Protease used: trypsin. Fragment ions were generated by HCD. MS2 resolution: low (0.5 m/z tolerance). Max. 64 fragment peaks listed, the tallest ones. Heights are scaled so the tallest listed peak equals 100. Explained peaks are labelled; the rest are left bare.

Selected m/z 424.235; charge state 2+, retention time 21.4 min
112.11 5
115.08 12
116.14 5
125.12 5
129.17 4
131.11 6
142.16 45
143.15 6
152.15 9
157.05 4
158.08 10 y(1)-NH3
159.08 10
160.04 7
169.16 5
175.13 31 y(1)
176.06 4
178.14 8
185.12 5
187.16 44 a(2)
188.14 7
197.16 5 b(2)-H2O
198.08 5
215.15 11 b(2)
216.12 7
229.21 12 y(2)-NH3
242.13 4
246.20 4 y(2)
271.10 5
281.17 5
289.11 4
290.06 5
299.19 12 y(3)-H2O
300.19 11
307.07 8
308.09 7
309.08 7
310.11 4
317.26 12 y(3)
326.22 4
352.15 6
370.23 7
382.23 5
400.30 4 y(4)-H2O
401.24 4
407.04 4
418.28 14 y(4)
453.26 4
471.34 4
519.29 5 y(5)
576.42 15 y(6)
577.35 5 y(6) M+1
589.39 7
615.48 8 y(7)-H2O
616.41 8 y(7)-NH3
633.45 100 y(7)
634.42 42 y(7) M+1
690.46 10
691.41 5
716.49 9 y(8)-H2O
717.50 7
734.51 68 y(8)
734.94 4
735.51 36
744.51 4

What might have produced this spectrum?
ITGGTTAAR
Assignment confidence: 99%
Not ruled out: none found

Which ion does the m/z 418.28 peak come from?
m/z 418.28 is assigned as y(4), that is, the last 4 residues (TAAR), charge 1+.